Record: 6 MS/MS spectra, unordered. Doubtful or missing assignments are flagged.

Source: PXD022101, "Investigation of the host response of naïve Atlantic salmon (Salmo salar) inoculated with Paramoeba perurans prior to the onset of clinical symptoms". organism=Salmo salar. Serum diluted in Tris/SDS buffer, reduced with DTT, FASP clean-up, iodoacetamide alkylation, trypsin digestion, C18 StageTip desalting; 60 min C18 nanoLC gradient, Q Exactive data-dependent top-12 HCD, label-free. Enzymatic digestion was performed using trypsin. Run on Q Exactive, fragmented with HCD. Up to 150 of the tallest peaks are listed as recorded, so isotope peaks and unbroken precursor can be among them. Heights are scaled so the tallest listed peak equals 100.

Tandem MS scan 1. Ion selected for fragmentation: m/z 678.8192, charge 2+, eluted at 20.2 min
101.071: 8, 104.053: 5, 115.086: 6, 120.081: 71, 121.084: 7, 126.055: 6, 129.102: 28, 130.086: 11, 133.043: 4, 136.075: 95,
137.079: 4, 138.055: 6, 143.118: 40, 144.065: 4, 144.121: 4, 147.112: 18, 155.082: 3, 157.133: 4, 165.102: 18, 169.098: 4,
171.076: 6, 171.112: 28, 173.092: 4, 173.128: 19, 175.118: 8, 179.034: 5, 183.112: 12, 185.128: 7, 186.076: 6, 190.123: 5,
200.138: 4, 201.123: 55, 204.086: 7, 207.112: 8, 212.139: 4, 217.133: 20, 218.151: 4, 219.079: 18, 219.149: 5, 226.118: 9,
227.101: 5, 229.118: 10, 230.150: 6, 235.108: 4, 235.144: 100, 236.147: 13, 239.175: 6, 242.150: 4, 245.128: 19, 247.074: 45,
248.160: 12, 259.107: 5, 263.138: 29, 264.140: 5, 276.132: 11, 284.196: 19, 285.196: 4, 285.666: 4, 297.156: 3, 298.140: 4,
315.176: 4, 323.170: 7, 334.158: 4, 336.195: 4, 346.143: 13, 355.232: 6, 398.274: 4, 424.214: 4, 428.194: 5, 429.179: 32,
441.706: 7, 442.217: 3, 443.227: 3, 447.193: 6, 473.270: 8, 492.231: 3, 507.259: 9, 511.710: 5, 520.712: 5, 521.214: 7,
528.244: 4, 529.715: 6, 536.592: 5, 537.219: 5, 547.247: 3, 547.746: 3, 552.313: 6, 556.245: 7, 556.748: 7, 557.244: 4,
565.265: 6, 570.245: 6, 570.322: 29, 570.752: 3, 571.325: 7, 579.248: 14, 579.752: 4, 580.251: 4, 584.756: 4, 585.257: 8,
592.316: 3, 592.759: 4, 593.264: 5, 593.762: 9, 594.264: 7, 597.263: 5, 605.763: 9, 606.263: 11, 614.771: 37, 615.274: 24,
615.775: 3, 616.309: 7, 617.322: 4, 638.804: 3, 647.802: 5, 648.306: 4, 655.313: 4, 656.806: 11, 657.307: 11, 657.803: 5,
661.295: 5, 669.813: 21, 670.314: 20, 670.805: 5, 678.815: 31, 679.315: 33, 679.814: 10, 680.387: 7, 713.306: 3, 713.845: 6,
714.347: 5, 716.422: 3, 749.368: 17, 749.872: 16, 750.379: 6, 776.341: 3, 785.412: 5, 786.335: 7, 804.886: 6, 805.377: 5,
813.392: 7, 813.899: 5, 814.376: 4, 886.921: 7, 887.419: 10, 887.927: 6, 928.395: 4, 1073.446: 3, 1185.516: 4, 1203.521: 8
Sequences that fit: {"GILAADESTGSVAK and a calcium ion in place of two protons (+37.947 Da), position not fixed by the fragments": "possible"}
Labelled peaks: 129.10 (y1-H2O), 130.09 (y1-NH3), 143.12 (a2), 144.12 (a2 M+1), 147.11 (y1), 171.11 (b2), 200.14 (y2-H2O), 201.12 (y2-NH3), 218.15 (y2), 284.20 (b3), 355.23 (b4), 537.22 (y11²⁺), 579.25 (b6), 580.25 (b6 M+1), 584.76 (y12-H2O²⁺), 585.26 (y12-NH3²⁺), 593.76 (y12²⁺), 594.26 (y12²⁺ M+1), 669.81 (p-H2O²⁺), 670.31 (p-H2O²⁺ M+1), 678.82 (p²⁺), 679.32 (p²⁺ M+1), 679.81 (p²⁺ M+2), 1073.45 (y11)

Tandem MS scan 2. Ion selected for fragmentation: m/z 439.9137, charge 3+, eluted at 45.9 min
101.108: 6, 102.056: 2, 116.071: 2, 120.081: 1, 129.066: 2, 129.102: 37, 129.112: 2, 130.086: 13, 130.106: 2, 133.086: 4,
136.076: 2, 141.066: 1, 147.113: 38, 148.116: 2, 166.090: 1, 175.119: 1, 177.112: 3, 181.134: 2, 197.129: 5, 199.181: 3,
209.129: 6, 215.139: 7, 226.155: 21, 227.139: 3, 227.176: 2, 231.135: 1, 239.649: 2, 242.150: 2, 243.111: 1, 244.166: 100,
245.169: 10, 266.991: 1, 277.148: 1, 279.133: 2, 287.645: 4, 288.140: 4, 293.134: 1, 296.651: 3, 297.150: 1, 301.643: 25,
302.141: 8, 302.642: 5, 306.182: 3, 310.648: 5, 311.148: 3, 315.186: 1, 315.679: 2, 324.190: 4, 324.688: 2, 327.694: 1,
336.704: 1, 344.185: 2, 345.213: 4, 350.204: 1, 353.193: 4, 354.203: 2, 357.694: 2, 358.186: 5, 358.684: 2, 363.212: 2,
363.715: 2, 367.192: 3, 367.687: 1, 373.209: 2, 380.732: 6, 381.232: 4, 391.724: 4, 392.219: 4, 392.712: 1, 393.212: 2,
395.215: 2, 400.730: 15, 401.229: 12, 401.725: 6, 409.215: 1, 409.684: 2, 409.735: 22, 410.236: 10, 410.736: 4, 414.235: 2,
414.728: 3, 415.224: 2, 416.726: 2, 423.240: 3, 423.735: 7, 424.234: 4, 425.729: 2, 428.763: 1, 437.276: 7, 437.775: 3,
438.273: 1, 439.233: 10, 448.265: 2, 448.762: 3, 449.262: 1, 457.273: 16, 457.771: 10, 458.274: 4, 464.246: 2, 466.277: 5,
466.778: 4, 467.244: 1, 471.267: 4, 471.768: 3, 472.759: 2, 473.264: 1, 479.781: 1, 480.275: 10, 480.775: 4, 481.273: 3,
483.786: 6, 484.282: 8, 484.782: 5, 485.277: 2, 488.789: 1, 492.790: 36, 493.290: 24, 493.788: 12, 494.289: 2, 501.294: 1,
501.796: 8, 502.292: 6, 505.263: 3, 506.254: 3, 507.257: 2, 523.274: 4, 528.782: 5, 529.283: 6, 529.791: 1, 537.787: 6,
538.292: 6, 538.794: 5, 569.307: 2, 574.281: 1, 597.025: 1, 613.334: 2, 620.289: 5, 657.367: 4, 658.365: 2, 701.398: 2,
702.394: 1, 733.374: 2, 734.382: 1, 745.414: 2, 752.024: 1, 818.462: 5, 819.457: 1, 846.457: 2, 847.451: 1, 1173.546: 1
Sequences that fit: {"ELLQNLILDPK, carrying a sodium ion in place of a proton (+21.982 Da) at an undetermined site": "probable"}
Protein match: Protein LEG1 homolog (LOC106607754, A0A1S3S853)
Position in protein: 331-341
Labelled peaks: 101.11 (immonium K), 129.10 (y1-H2O), 130.09 (y1-NH3), 130.11 (y1-H2O M+1), 147.11 (y1), 148.12 (y1 M+1), 226.16 (y2-H2O), 227.14 (y2-NH3), 244.17 (y2), 245.17 (y2 M+1), 350.20 (a3), 506.25 (b4), 507.26 (b4 M+1), 620.29 (b5), 733.37 (b6), 734.38 (b6 M+1), 818.46 (a7), 846.46 (b7)

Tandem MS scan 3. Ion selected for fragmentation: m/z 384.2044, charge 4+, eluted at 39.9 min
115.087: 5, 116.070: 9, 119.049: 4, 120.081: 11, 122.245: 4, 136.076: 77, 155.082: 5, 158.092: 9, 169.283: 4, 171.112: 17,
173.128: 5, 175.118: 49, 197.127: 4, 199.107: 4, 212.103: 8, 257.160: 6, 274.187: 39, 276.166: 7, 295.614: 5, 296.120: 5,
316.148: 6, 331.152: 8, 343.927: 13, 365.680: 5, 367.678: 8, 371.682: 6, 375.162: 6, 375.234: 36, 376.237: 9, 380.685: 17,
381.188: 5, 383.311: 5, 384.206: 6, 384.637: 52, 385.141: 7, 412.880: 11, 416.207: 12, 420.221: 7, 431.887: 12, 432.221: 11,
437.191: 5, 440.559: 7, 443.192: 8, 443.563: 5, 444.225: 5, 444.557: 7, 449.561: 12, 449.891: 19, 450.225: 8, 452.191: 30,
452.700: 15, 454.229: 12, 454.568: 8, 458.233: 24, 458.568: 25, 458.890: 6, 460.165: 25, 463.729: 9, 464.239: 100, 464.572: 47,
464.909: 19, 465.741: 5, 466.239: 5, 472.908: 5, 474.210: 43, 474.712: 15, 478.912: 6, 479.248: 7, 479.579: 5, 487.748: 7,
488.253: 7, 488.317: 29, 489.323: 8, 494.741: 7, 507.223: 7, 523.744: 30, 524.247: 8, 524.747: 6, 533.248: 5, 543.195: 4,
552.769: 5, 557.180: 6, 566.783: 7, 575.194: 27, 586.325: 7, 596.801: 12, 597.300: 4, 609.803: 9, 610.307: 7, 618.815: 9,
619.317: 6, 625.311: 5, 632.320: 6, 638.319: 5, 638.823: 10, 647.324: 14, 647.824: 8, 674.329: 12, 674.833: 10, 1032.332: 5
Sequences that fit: {"VPTPNVSVVDLTVR plus a calcium ion in place of two protons (+37.947 Da), site not determined": "probable"}
Labelled peaks: 158.09 (y1-NH3), 175.12 (y1), 197.13 (b2), 257.16 (y2-NH3), 274.19 (y2), 375.23 (y3), 376.24 (y3 M+1), 384.21 (p⁴⁺), 420.22 (y7²⁺), 463.73 (y8²⁺), 488.32 (y4), 489.32 (y4 M+1), 609.80 (y11-H2O²⁺), 610.31 (y11-H2O²⁺ M+1), 618.82 (y11²⁺), 619.32 (y11²⁺ M+1)

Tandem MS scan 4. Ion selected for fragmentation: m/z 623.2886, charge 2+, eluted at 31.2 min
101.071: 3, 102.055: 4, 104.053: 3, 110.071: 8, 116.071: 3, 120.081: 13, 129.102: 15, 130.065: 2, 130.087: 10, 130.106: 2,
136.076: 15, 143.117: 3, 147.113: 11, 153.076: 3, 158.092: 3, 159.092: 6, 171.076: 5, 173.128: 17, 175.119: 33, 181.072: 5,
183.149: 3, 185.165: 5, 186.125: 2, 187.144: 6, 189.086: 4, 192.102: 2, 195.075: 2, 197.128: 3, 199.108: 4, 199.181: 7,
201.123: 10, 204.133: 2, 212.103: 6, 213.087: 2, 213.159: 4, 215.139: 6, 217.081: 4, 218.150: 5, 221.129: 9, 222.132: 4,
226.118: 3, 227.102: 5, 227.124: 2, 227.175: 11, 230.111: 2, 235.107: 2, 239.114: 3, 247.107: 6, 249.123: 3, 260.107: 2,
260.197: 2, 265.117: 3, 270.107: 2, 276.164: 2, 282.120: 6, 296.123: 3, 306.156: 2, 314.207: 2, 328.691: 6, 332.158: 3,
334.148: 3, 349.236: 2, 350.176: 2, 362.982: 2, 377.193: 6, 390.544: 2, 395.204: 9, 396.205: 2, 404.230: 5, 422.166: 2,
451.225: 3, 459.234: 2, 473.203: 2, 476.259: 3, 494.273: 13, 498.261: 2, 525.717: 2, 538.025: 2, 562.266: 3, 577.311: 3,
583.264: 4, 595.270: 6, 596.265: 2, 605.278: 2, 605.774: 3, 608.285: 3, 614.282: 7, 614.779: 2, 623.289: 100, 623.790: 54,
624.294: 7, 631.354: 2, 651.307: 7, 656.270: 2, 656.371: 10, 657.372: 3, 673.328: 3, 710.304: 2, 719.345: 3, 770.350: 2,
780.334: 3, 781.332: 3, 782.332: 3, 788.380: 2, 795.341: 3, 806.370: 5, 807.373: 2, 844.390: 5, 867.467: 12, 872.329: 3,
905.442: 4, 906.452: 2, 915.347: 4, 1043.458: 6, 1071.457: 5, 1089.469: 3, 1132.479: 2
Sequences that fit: not identified

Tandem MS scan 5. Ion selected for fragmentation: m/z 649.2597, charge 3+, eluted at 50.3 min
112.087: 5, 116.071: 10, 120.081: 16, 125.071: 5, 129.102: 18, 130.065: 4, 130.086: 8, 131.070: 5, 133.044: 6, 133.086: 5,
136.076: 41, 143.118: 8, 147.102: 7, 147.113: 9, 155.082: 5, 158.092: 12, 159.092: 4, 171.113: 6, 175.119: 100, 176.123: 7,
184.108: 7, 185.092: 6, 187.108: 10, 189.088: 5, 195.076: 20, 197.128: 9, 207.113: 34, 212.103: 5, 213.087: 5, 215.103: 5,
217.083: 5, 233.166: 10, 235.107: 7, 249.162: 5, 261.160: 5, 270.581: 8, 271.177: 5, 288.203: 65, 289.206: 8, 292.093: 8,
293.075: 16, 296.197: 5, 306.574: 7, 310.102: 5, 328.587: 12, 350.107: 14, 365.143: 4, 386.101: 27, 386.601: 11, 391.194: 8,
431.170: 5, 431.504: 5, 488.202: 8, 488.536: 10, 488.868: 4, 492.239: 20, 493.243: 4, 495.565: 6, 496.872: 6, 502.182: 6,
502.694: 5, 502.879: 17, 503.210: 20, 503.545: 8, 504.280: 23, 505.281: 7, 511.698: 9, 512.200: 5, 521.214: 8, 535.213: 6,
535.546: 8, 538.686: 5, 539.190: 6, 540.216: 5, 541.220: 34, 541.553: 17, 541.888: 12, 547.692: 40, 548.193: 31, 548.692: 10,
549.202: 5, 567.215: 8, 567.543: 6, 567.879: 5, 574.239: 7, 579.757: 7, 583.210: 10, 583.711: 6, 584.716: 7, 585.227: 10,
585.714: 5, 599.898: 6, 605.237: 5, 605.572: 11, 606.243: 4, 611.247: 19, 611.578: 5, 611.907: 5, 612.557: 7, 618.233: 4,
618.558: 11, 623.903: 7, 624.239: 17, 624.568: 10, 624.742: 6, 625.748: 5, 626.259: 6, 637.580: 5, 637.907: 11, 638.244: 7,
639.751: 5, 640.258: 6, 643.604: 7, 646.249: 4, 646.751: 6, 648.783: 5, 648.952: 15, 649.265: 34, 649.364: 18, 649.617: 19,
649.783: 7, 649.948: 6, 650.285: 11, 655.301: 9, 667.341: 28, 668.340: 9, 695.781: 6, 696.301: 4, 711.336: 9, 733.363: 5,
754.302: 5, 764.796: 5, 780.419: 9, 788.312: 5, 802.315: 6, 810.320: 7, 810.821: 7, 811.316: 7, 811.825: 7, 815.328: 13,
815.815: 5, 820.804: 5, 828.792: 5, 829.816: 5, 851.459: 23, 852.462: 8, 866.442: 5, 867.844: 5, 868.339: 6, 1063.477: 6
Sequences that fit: {"NPDNDVNGPWC[Carbamidomethyl]YTTDR with a sodium ion in place of a proton (+21.982 Da); the site is not settled": "possible"}
Labelled peaks: 112.09 (immonium R-NH3), 133.04 (immonium C(cam)), 136.08 (immonium Y), 158.09 (y1-NH3), 159.09 (immonium W), 175.12 (y1), 176.12 (y1 M+1), 184.11 (a2), 195.08 (b2-NH3), 212.10 (b2), 310.10 (b3-NH3), 391.19 (y3), 492.24 (y4), 493.24 (y4 M+1), 541.22 (y8-NH3²⁺), 611.25 (y15³⁺), 611.58 (y15³⁺ M+1), 626.26 (y10-H2O²⁺), 649.27 (p³⁺), 655.30 (y5), 810.32 (y13²⁺), 810.82 (y13²⁺ M+1), 811.32 (y13²⁺ M+2), 811.83 (y13²⁺ M+3), 815.33 (y6), 867.84 (y14²⁺), 868.34 (y14²⁺ M+1)

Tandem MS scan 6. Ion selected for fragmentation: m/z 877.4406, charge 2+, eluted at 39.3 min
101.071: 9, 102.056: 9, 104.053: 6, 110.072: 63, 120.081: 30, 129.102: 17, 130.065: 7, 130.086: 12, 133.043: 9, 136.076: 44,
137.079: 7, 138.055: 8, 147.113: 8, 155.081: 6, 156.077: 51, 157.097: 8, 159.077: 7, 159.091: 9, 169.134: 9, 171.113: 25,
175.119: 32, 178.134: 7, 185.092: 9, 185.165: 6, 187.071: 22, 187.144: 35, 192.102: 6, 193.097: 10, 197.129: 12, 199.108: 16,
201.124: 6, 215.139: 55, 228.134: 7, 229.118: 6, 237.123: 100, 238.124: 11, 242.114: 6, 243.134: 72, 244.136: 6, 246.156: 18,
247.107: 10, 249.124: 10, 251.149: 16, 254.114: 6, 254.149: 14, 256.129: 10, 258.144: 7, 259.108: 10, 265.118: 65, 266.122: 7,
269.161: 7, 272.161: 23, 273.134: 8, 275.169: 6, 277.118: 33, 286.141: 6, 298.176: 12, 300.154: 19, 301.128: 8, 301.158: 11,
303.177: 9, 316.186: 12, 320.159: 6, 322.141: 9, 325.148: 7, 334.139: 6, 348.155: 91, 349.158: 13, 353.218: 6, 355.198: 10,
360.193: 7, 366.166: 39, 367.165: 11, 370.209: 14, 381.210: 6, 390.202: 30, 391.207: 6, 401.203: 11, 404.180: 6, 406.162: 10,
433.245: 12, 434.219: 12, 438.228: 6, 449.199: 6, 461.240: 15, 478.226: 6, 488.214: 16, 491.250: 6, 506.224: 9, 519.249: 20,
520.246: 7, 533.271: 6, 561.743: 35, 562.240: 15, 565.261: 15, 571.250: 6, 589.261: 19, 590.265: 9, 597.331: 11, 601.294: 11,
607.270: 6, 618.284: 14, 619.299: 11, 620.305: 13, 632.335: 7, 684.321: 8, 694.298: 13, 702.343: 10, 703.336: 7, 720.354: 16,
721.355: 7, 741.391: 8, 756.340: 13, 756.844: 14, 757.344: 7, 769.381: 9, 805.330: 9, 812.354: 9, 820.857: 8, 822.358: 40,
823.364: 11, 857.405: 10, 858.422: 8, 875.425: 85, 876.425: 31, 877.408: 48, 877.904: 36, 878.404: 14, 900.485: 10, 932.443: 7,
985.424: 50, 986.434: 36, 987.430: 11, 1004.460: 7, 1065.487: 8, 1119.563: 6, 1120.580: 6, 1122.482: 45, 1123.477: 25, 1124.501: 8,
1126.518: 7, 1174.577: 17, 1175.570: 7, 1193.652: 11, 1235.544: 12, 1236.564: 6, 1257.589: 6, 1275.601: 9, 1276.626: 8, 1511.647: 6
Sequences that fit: {"TYTITGLEPGTSYTIH": "probable"}
Calculated mass: 1752.8570 Da
Precursor error: +5.5 ppm
Order not shown by the fragments: T1-Y2, I4-T5, G6-L7, P9-T11
Labelled peaks: 102.06 (immonium E), 110.07 (immonium H), 136.08 (immonium Y), 137.08 (immonium Y M+1), 156.08 (y1), 237.12 (a2), 247.11 (b2-H2O), 251.15 (y2-H2O), 254.15 (internal ITG-H2O), 256.13 (internal PGT), 265.12 (b2), 266.12 (b2 M+1), 269.16 (y2), 272.16 (internal ITG), 298.18 (internal TIT-H2O), 300.15 (internal GLE), 316.19 (internal TIT), 348.16 (b3-H2O), 349.16 (b3-H2O M+1), 366.17 (b3), 370.21 (y3), 401.20 (internal TGLE), 461.24 (b4-H2O), 506.22 (internal PGTSY), 533.27 (y4), 607.27 (internal PGTSYT), 620.31 (y5), 703.34 (y6-H2O), 857.41 (y8-H2O), 875.43 (y8), 876.43 (y8 M+1), 1004.46 (y9), 1174.58 (y11), 1175.57 (y11 M+1)